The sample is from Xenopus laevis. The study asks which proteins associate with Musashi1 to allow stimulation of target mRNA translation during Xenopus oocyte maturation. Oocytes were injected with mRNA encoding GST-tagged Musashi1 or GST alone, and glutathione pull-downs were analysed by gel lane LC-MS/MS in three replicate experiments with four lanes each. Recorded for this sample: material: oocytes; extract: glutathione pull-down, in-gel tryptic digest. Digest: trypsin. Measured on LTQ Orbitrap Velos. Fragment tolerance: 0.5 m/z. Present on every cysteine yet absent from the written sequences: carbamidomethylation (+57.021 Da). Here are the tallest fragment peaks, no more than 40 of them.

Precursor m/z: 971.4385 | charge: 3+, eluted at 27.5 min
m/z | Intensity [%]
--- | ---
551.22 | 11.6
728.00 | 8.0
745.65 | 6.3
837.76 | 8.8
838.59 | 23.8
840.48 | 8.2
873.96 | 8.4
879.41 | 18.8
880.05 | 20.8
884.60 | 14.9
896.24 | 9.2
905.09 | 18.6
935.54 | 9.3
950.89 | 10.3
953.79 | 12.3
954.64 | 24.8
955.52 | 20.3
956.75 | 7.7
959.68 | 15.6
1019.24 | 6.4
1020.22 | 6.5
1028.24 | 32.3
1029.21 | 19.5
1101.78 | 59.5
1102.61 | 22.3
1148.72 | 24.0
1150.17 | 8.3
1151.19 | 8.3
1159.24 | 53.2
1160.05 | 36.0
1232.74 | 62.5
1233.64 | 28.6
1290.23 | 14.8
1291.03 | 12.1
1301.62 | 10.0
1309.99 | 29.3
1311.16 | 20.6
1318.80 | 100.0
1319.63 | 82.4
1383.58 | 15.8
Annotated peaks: 551.22 is y4, 728.00 is y11^2, 879.41 is y22^3, 884.60 is y14^2, 954.64 is y16-18^2, 1028.24 is y17^2, 1101.78 is y18^2, 1150.17 is y19-18^2, 1159.24 is y19^2, 1232.74 is y20^2, 1290.23 is y21^2, 1318.80 is y22^2, 1383.58 is b23^2 or y23^2
Top hit: FEGDFDFESANAQFNREELDKEFK
ID confidence: strong, 90%
Mods: none | Chemical formula: C130H182N32O45 | Intensity explained: 47% | Cleavages seen: 9 of 23 | Stretches of unproven order: F1-E2, E8-A10, N11-Q13, F14-D20, K21-K24